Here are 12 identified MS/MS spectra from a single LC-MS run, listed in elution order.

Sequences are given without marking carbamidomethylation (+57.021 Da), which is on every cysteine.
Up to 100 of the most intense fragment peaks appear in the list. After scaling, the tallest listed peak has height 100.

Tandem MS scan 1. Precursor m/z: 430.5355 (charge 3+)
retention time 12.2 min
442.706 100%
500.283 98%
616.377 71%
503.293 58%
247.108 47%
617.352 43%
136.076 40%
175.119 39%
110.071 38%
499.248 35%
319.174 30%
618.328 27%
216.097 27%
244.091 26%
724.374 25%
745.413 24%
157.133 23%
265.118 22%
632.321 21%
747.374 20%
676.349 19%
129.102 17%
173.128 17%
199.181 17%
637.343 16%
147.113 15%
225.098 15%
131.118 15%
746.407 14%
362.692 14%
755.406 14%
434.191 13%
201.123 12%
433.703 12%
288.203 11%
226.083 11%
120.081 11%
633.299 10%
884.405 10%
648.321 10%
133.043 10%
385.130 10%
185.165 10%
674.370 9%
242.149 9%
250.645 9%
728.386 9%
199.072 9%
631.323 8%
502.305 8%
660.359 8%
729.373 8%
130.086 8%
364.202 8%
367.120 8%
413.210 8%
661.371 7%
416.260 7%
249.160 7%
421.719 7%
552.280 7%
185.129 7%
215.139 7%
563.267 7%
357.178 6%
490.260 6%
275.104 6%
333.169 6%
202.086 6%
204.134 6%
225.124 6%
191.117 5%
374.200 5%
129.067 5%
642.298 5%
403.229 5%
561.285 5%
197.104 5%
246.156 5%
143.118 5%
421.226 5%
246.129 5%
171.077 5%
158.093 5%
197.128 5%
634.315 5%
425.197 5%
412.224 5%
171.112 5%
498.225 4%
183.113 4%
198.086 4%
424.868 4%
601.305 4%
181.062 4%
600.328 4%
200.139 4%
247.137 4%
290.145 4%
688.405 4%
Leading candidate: EYICSHPLDR
Reliability: high
Other possibilities: nothing close
Theoretical neutral mass: 1288.5870 Da
Cleavages seen: 8 of 9
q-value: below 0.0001
Protein: Complex I assembly factor ACAD9, mitochondrial (acad9, A0A2U9BHN3)
Ions assigned: 175.12 -> y1 | 290.15 -> y2 | 403.23 -> y3 | 500.28 -> y4 | 250.65 -> y4^2+ | 637.34 -> y5 | 319.17 -> y5^2+ | 724.37 -> y6 | 362.69 -> y6^2+ | 884.41 -> y7 | 442.71 -> y7^2+ | 499.25 -> y8^2+ | 333.17 -> y8^3+ | 158.09 -> y1-NH3 | 433.70 -> y7-H2O^2+ | 434.19 -> y7-NH3^2+ | 275.10 -> b2-H2O | 265.12 -> a2 | 367.12 -> int CSH-H2O | 385.13 -> int CSH | 110.07 -> immonium H | 133.04 -> immonium C(cam) | 136.08 -> immonium Y
Looks chimeric with: NELSQLR, 2+, precursor 430.23. Ions: 244.09 -> b2 | 288.20 -> y2 | 357.18 -> b3 | 416.26 -> y3 | 503.29 -> y4 | 616.38 -> y5

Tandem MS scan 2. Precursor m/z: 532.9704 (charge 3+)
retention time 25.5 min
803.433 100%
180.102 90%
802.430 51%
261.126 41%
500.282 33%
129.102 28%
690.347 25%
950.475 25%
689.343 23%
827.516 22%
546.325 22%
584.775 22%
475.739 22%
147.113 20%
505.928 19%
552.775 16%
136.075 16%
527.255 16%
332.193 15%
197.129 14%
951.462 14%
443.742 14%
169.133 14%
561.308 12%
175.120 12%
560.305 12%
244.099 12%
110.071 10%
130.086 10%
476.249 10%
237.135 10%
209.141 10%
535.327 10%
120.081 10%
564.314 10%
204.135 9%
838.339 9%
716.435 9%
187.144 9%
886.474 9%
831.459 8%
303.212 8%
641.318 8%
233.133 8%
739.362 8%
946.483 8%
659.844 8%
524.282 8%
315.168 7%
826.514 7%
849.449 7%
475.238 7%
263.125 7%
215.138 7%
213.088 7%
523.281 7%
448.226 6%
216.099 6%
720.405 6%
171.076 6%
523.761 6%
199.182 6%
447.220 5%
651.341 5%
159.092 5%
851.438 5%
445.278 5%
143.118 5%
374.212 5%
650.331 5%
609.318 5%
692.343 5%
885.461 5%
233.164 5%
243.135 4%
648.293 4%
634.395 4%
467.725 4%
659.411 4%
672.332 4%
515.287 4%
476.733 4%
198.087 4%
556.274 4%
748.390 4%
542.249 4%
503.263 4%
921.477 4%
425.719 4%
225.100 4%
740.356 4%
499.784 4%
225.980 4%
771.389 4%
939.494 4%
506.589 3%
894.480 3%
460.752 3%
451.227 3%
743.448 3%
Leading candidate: QVKPVVDDGLTLQGK
Reliability: fairly high
Other possibilities: nothing close
Theoretical neutral mass: 1595.8883 Da
Cleavages seen: 10 of 14
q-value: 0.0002
Ions assigned: 147.11 -> y1 | 204.14 -> y2 | 332.19 -> y3 | 445.28 -> y4 | 546.33 -> y5 | 659.41 -> y6 | 716.44 -> y7 | 831.46 -> y8 | 946.48 -> y9 | 523.28 -> y10^2+ | 129.10 -> y1-H2O | 130.09 -> y1-NH3 | 315.17 -> y3-NH3 | 535.33 -> b5-NH3 | 634.40 -> b6-NH3 | 921.48 -> b9-NH3
Looks chimeric with: IM[Oxidation]LEIDNAK, 2+, precursor 531.78. Ions: 261.13 -> b2 | 374.21 -> b3 | 447.22 -> y4 | 560.31 -> y5 | 689.34 -> y6 | 802.43 -> y7

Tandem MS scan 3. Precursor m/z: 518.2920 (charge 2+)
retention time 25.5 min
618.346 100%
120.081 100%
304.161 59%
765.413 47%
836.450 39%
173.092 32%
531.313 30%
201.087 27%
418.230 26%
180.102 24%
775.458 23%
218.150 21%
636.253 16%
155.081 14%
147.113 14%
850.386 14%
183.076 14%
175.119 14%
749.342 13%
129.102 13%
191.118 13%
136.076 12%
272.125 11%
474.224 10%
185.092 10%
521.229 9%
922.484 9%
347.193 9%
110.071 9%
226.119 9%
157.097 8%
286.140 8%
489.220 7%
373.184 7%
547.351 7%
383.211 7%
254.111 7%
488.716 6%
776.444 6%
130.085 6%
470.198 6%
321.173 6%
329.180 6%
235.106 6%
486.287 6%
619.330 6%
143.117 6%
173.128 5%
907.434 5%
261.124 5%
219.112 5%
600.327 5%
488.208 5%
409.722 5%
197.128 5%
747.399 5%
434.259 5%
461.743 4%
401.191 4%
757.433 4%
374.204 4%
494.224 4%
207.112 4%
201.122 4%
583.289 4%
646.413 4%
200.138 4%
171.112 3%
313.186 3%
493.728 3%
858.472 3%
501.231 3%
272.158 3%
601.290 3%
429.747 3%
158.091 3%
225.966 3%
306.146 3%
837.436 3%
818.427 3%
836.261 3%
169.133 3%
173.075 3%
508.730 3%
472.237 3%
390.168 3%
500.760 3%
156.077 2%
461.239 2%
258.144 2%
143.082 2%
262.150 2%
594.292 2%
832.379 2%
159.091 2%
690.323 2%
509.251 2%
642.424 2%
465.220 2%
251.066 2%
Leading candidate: LM[Oxidation]EVLLSSK
Reliability: fairly high
Other possibilities: nothing close
Theoretical neutral mass: 1034.5682 Da
Cleavages seen: 7 of 8
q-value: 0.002
Protein: Ankyrin repeat domain 22 (ANKRD22, A0A8D3ARN4)
Ions assigned: 147.11 -> y1 | 321.17 -> y3 | 434.26 -> y4 | 547.35 -> y5 | 646.41 -> y6 | 775.46 -> y7 | 922.48 -> y8 | 461.74 -> y8^2+ | 261.12 -> b2 | 390.17 -> b3 | 129.10 -> y1-H2O | 130.09 -> y1-NH3 | 757.43 -> y7-H2O | 429.75 -> y8-CH4SO^2+ | 197.13 -> b2-CH4SO | 486.29 -> precursor-CH4SO^2+
Looks chimeric with: EAAFSLAEAK, 2+, precursor 518.77. Ions: 201.09 -> b2 | 218.15 -> y2 | 272.13 -> b3 | 347.19 -> y3 | 418.23 -> y4 | 531.31 -> y5 | 618.35 -> y6 | 765.41 -> y7 | 836.45 -> y8

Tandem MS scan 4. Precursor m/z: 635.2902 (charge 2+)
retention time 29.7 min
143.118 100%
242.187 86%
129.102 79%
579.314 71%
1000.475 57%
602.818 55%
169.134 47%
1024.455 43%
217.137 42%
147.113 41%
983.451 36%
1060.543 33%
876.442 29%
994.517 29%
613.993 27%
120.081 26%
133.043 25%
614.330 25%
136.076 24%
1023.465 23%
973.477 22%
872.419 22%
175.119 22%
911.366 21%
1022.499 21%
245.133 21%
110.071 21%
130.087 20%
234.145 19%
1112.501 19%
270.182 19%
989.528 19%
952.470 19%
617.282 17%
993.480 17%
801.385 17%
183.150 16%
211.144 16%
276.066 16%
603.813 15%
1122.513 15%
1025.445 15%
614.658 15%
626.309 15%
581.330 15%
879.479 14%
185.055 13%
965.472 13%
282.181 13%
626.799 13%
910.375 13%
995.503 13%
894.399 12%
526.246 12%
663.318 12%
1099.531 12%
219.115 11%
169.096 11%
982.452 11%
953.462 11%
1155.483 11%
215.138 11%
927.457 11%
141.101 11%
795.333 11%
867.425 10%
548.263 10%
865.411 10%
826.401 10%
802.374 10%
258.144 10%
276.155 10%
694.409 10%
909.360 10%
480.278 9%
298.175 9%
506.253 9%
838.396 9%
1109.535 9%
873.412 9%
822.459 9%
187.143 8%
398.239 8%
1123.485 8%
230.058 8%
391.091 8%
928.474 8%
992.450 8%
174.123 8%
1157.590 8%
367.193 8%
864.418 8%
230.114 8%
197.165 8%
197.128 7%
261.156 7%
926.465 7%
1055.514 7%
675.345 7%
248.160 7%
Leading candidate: CDDGGALTFVSK
Reliability: fairly high
Other possibilities: nothing close
Theoretical neutral mass: 1268.5707 Da
Cleavages seen: 9 of 11
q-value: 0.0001
Ions assigned: 147.11 -> y1 | 234.15 -> y2 | 480.28 -> y4 | 581.33 -> y5 | 694.41 -> y6 | 822.46 -> y8 | 879.48 -> y9 | 994.52 -> y10 | 1109.54 -> y11 | 276.07 -> b2 | 391.09 -> b3 | 1123.49 -> b11 | 129.10 -> y1-H2O | 130.09 -> y1-NH3 | 133.04 -> a1 | 120.08 -> immonium F

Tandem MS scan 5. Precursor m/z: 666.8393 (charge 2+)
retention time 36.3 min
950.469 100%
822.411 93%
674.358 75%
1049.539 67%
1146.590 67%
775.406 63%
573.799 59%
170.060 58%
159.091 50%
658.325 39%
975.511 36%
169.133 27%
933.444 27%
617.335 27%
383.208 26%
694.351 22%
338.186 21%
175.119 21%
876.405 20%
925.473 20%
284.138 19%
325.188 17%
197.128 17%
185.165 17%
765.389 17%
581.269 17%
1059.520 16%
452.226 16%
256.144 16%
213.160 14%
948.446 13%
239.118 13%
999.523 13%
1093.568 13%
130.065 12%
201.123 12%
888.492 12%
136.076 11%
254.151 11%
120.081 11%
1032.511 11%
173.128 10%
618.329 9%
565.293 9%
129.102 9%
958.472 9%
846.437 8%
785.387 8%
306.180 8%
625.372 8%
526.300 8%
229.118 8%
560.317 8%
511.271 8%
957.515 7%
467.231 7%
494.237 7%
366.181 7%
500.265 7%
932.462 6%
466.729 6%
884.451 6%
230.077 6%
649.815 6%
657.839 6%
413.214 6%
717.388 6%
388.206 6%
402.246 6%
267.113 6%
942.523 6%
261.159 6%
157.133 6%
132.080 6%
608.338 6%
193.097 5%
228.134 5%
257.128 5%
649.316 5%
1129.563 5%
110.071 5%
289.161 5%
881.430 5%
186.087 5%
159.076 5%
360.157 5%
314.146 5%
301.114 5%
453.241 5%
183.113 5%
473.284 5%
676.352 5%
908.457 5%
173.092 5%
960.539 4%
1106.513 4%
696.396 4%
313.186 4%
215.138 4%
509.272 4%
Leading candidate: WPVQGALEYNR
Reliability: high
Other possibilities: nothing close
Theoretical neutral mass: 1331.6622 Da
Cleavages seen: 10 of 10
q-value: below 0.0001
Ions assigned: 175.12 -> y1 | 289.16 -> y2 | 452.23 -> y3 | 581.27 -> y4 | 694.35 -> y5 | 765.39 -> y6 | 822.41 -> y7 | 950.47 -> y8 | 1049.54 -> y9 | 1146.59 -> y10 | 573.80 -> y10^2+ | 284.14 -> b2 | 383.21 -> b3 | 511.27 -> b4 | 932.46 -> y8-H2O | 933.44 -> y8-NH3 | 466.73 -> y8-H2O^2+ | 1032.51 -> y9-NH3 | 1129.56 -> y10-NH3 | 494.24 -> b4-NH3 | 256.14 -> a2 | 657.84 -> precursor-H2O^2+ | 658.33 -> precursor-NH3^2+ | 169.13 -> int PV-CO | 186.09 -> int QG | 197.13 -> int PV | 228.13 -> int VQ | 325.19 -> int PVQ | 136.08 -> immonium Y | 159.09 -> immonium W | 467.23 -> y8-H2O^2+ M+1
Looks chimeric with: LVANQVANDVSLTGGSAVQR, 3+, precursor 667.02. Ions: 213.16 -> b2 | 402.25 -> y3 | 473.28 -> y4 | 526.30 -> b5 | 560.32 -> y5 | 617.34 -> y6 | 674.36 -> y7 | 775.41 -> y8 | 888.49 -> y9 | 925.47 -> b9

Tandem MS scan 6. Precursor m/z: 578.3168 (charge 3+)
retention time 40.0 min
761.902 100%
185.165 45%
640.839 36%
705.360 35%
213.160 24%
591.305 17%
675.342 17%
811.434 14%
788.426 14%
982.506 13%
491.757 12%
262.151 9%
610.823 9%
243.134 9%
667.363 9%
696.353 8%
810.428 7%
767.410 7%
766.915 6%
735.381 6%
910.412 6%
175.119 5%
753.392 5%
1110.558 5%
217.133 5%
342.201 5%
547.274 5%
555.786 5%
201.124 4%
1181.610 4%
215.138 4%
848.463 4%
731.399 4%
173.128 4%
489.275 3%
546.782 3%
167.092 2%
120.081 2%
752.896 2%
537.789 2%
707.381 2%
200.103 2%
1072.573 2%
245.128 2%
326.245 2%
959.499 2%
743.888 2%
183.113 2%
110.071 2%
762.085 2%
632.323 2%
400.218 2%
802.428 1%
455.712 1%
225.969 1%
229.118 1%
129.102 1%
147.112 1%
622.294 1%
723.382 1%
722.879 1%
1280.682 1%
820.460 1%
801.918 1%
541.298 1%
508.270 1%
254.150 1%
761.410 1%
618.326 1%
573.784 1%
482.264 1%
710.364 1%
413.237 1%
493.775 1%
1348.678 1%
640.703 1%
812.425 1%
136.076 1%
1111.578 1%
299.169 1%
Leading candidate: LSAQIFSGVVRPTDSR
Reliability: fairly high
Other possibilities: nothing close
Theoretical neutral mass: 1731.9268 Da
Cleavages seen: 8 of 15
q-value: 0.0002
Ions assigned: 175.12 -> y1 | 262.15 -> y2 | 493.78 -> y9^2+ | 610.82 -> y11^2+ | 667.36 -> y12^2+ | 731.40 -> y13^2+ | 766.92 -> y14^2+ | 810.43 -> y15^2+ | 201.12 -> b2 | 400.22 -> b4 | 245.13 -> y2-NH3 | 812.43 -> y7-H2O | 722.88 -> y13-NH3^2+ | 801.92 -> y15-NH3^2+ | 183.11 -> b2-H2O | 254.15 -> b3-H2O | 173.13 -> a2 | 120.08 -> immonium F | 723.38 -> y13-NH3^2+ M+1 | 767.41 -> y14^2+ M+1

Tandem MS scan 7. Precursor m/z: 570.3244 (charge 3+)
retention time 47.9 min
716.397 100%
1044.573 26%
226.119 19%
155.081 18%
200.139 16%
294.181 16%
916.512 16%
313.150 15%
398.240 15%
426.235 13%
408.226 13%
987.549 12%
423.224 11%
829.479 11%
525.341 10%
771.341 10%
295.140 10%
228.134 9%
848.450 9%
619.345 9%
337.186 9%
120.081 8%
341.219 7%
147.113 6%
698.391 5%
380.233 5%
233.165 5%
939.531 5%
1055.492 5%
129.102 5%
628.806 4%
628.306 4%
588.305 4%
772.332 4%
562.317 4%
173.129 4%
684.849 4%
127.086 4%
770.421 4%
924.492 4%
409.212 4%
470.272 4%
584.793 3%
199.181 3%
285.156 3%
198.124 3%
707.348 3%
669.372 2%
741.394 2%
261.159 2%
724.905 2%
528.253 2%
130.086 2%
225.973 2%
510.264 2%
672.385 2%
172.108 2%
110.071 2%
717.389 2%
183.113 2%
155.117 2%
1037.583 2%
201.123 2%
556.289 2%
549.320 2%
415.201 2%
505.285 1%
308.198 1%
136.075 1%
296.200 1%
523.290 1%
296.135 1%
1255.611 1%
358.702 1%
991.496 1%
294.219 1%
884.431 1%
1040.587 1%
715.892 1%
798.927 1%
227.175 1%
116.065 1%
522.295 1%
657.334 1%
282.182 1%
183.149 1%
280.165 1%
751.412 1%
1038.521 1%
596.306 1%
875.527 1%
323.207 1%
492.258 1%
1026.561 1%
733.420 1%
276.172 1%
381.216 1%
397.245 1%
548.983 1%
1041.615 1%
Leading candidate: LFASHLTPGLM[Oxidation]PPALK
Reliability: fairly high
Other possibilities: nothing close
Theoretical neutral mass: 1707.9382 Da
Cleavages seen: 8 of 15
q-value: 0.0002
Ions assigned: 147.11 -> y1 | 525.34 -> y5 | 672.39 -> y6 | 939.53 -> y9 | 470.27 -> y9^2+ | 1040.59 -> y10 | 724.91 -> y14^2+ | 261.16 -> b2 | 556.29 -> b5 | 669.37 -> b6 | 770.42 -> b7 | 924.49 -> b9 | 1037.58 -> b10 | 129.10 -> y1-H2O | 130.09 -> y1-NH3 | 715.89 -> y14-H2O^2+ | 716.40 -> y14-NH3^2+ | 233.17 -> a2 | 282.18 -> int PAL | 296.14 -> int ASH | 415.20 -> int PGLM[Oxidation] | 110.07 -> immonium H | 120.08 -> immonium F
Looks chimeric with: NLLLSIGNLPHEM[Oxidation]NK, 3+, precursor 570.30. Ions: 228.13 -> b2 | 341.22 -> b3 | 884.43 -> y7 | 1055.49 -> y9 | 1255.61 -> y11

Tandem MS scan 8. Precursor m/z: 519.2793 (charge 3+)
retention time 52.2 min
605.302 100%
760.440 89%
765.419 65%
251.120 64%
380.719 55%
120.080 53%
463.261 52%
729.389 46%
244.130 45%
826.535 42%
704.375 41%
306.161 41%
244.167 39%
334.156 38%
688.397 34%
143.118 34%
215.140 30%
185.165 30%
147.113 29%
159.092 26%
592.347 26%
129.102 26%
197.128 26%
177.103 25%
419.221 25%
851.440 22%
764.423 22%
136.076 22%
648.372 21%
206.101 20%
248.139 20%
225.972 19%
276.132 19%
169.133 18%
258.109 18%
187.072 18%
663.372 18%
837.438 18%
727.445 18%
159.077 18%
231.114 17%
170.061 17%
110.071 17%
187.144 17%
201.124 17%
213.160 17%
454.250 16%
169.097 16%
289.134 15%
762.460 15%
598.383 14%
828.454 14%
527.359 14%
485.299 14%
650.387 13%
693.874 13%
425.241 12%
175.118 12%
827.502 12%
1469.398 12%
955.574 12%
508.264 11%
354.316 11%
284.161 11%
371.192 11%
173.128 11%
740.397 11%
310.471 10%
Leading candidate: GEALTEEVELQLPK
Reliability: fairly high
Other possibilities: nothing close
Theoretical neutral mass: 1554.8141 Da
Cleavages seen: 8 of 13
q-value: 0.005
Ions assigned: 147.11 -> y1 | 244.17 -> y2 | 485.30 -> y4 | 598.38 -> y5 | 727.45 -> y6 | 187.07 -> b2 | 258.11 -> b3 | 371.19 -> b4 | 129.10 -> y1-H2O | 159.08 -> a2

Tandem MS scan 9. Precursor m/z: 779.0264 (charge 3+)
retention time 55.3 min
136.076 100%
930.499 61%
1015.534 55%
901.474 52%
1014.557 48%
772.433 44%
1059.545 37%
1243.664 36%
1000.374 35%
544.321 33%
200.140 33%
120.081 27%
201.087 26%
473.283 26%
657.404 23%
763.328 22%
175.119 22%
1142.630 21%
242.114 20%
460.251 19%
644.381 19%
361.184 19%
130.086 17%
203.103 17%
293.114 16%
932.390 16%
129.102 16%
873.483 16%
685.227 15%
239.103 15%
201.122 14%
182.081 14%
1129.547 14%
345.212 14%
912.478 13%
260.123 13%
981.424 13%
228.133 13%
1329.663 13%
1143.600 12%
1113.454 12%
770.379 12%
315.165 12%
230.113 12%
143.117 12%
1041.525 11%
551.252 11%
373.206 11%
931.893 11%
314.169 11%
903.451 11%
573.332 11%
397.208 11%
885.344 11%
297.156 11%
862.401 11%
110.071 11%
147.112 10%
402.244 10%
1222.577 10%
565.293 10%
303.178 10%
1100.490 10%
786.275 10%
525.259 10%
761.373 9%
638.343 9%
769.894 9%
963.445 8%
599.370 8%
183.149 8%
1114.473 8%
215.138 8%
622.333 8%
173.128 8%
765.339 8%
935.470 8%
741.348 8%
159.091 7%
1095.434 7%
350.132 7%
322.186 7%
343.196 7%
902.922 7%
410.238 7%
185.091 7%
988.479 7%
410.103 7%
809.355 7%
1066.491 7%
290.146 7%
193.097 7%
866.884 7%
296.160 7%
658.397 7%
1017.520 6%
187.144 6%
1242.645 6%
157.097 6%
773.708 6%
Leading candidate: M[Oxidation]DM[Oxidation]FQTVDLYEGTDLAAVQR
Reliability: high
Other possibilities: nothing close
Theoretical neutral mass: 2334.0508 Da
Cleavages seen: 16 of 19
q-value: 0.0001
Ions assigned: 175.12 -> y1 | 303.18 -> y2 | 402.24 -> y3 | 473.28 -> y4 | 544.32 -> y5 | 657.40 -> y6 | 772.43 -> y7 | 873.48 -> y8 | 930.50 -> y9 | 1059.55 -> y10 | 410.10 -> b3 | 685.23 -> b5 | 786.28 -> b6 | 885.34 -> b7 | 1000.37 -> b8 | 1113.45 -> b9 | 912.48 -> y9-H2O | 1041.53 -> y10-H2O | 1095.43 -> b9-H2O | 350.13 -> int YEG | 120.08 -> immonium F | 136.08 -> immonium Y
Looks chimeric with: EAITQLEQAIVADR, 2+, precursor 778.92. Ions: 201.09 -> b2 | 290.15 -> y2 | 314.17 -> b3 | 361.18 -> y3 | 460.25 -> y4 | 573.33 -> y5 | 901.47 -> y8 | 1014.56 -> y9 | 1243.66 -> y11

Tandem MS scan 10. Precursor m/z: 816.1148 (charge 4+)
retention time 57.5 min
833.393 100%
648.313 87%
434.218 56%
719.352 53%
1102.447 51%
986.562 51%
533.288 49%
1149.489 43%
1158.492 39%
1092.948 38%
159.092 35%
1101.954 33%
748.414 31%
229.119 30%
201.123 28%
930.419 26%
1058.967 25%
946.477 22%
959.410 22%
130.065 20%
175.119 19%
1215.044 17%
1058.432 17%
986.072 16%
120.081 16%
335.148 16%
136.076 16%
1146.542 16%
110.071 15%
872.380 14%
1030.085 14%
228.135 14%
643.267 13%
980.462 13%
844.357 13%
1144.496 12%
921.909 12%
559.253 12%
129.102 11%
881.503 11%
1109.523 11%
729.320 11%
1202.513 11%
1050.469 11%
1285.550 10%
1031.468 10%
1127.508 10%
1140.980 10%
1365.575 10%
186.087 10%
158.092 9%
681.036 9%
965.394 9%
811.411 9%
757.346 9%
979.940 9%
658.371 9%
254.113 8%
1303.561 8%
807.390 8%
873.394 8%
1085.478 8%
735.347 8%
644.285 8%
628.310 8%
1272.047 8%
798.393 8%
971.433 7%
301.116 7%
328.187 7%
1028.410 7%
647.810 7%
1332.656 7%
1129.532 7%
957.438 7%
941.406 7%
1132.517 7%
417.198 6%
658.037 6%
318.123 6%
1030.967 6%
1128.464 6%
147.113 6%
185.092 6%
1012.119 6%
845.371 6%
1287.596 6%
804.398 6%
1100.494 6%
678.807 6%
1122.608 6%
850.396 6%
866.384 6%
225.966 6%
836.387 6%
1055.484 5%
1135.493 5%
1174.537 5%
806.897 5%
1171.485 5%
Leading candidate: VEVYHEDSWGTVCDDHWSIINADVVCR
Reliability: high
Other possibilities: nothing close
Theoretical neutral mass: 3260.4291 Da
Cleavages seen: 21 of 26
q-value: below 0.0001
Ions assigned: 175.12 -> y1 | 335.15 -> y2 | 434.22 -> y3 | 533.29 -> y4 | 648.31 -> y5 | 719.35 -> y6 | 833.39 -> y7 | 417.20 -> y7^2+ | 946.48 -> y8 | 850.40 -> y14^2+ | 930.42 -> y15^2+ | 979.94 -> y16^2+ | 229.12 -> b2 | 328.19 -> b3 | 628.31 -> b5 | 757.35 -> b6 | 872.38 -> b7 | 959.41 -> b8 | 1202.51 -> b10 | 1303.56 -> b11 | 965.39 -> b16^2+ | 1058.43 -> b17^2+ | 1101.95 -> b18^2+ | 1158.49 -> b19^2+ | 1215.04 -> b20^2+ | 1272.05 -> b21^2+ | 158.09 -> y1-NH3 | 318.12 -> y2-NH3 | 921.91 -> y15-NH3^2+ | 971.43 -> y16-NH3^2+ | 1050.47 -> y18-NH3^2+ | 941.41 -> b8-H2O | 1285.55 -> b11-H2O | 1092.95 -> b18-H2O^2+ | 1149.49 -> b19-H2O^2+ | 201.12 -> a2 | 186.09 -> int NA | 228.14 -> int IN | 301.12 -> int NAD | 110.07 -> immonium H | 136.08 -> immonium Y | 159.09 -> immonium W | 1102.45 -> b18^2+ M+1

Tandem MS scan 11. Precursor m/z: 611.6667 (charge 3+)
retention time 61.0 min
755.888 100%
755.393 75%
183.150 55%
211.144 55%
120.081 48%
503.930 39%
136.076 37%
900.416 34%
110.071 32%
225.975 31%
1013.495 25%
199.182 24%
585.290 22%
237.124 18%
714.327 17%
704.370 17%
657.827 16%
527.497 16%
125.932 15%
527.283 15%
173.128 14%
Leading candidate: IPLPVSNVLWEHCIR
Reliability: fairly high
Other possibilities: nothing close
Theoretical neutral mass: 1831.9767 Da
Cleavages seen: 6 of 14
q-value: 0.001
Ions assigned: 585.29 -> y4 | 714.33 -> y5 | 900.42 -> y6 | 1013.50 -> y7 | 755.39 -> y12^2+ | 211.14 -> b2 | 183.15 -> a2 | 110.07 -> immonium H | 755.89 -> y12^2+ M+1

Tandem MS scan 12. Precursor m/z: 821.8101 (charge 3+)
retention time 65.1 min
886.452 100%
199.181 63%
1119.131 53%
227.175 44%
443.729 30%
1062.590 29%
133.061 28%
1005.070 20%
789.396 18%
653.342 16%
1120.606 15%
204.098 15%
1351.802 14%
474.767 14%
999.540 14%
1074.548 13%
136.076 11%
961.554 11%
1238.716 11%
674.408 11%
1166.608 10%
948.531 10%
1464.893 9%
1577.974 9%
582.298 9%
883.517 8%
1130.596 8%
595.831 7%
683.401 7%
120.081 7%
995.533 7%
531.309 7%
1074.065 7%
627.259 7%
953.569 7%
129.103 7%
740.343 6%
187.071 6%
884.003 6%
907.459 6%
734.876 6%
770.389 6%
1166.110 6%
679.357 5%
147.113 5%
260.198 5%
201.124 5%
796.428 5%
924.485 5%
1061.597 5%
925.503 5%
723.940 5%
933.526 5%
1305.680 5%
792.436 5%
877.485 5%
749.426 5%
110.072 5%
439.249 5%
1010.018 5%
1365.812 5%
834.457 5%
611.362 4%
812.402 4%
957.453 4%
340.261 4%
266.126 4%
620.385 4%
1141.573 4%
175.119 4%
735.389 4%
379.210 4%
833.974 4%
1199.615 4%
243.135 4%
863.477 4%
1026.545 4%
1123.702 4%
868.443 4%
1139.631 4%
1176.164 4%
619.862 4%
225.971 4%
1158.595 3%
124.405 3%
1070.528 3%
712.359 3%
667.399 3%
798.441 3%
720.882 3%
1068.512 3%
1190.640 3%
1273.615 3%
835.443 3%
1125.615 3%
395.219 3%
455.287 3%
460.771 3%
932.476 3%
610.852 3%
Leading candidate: LILDSGVVRPTLTVLPPSSEELK
Reliability: high
Other possibilities: nothing close
Theoretical neutral mass: 2462.3996 Da
Cleavages seen: 13 of 22
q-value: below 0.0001
Ions assigned: 147.11 -> y1 | 260.20 -> y2 | 789.40 -> y7 | 886.45 -> y8 | 443.73 -> y8^2+ | 999.54 -> y9 | 833.97 -> y15^2+ | 883.52 -> y16^2+ | 961.55 -> y18^2+ | 1005.07 -> y19^2+ | 1062.59 -> y20^2+ | 1119.13 -> y21^2+ | 227.18 -> b2 | 340.26 -> b3 | 455.29 -> b4 | 953.57 -> b9 | 1365.81 -> b13 | 1464.89 -> b14 | 1577.97 -> b15 | 129.10 -> y1-H2O | 868.44 -> y8-H2O | 674.41 -> b13-H2O^2+ | 723.94 -> b14-H2O^2+ | 199.18 -> a2 | 201.12 -> int TV | 243.14 -> int EL | 627.26 -> int PPSSEE

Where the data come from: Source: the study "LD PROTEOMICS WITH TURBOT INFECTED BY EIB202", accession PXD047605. Sample: Scophthalmus maximus. Turbot were injected intraperitoneally with PBS, live Edwardsiella piscicida EIB202, or inactivated EIB202 to test how immune stimulation changes the liver lipid droplet proteome. Liver lipid droplets were isolated 48 hours after injection and analysed by label-free quantitative proteomics. Sample conditions: material: liver lipid droplets; time: 48 hours post-injection; treatment: PBS injection (control). Protease used: trypsin. Which instrument and fragmentation? Q Exactive HF and HCD.